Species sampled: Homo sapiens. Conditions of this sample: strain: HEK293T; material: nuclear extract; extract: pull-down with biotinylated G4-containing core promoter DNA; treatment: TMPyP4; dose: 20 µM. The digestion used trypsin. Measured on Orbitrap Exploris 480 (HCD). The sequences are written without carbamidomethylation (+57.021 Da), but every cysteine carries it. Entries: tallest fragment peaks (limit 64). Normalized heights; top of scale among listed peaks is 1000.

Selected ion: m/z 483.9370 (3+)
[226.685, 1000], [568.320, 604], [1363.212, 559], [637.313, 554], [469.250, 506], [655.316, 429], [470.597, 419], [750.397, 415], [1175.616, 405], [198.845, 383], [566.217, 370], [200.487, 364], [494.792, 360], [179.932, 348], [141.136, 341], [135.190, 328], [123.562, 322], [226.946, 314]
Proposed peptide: AFLTQAHLVGHQK
Confidence: 90%
Could also be: none
Elemental formula: C66H104N20O17
Monoisotopic mass: 1448.7888 Da
Error: +0.2 ppm
Matched intensity: 19%
Observed mass: 1448.789 Da
Assigned peaks: 469.250 (y4), 568.320 (y5), 1175.616 (b11)